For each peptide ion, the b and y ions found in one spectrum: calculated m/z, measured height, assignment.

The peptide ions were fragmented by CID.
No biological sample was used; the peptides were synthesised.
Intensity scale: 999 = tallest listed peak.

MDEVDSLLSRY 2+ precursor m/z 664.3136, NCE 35
247.075 170 b2
326.195 20 y5^2+
338.182 190 y2
369.711 10 y6^2+
376.117 320 b3
425.214 729 y3
475.186 260 b4
476.759 20 y8^2+
538.298 769 y4
541.280 50 y9^2+
573.777 999 b10^2+
590.213 260 b5
598.793 30 y10^2+
651.382 180 y5
677.245 40 b6
738.414 410 y6
790.329 250 b7
853.441 819 y7
903.413 300 b8
952.510 240 y8
990.445 60 b9
1081.552 170 y9
1146.546 150 b10
1196.579 70 y10

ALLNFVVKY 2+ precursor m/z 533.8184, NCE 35
182.081 480 y1
185.128 190 b2
298.213 120 b3
310.176 959 y2
409.245 270 y3
412.255 80 b4
441.758 230 y7^2+
443.281 529 b8^2+
498.300 30 y8^2+
508.313 180 y4
559.324 160 b5
655.381 130 y5
658.392 270 b6
757.461 999 b7
769.424 420 y6
882.508 619 y7
885.556 919 b8

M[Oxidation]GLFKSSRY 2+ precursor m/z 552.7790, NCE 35
205.064 143 b2
318.148 357 b3
394.208 36 y6^2+
425.214 143 y3
450.751 71 y7^2+
462.242 749 b8^2+
465.217 71 b4
479.261 71 y8^2+
512.246 785 y4
640.341 321 y5
787.410 999 y6

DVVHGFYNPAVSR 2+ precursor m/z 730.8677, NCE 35
215.103 20 b2
262.151 20 y2
314.171 70 b3
361.219 10 y3
451.230 130 b4
477.246 30 y8^2+
505.756 20 y9^2+
508.251 80 b5
515.243 20 b9^2+
529.309 110 y5
550.762 40 b10^2+
574.286 999 y10^2+
600.296 90 b11^2+
623.820 220 y11^2+
643.352 160 y6
643.812 150 b12^2+
655.320 140 b6
673.354 220 y12^2+
806.416 250 y7
818.383 60 b7
932.426 70 b8
953.484 190 y8
1010.505 819 y9
1029.479 20 b9
1100.516 30 b10
1147.564 140 y10
1199.584 50 b11
1246.633 20 y11
1286.616 10 b12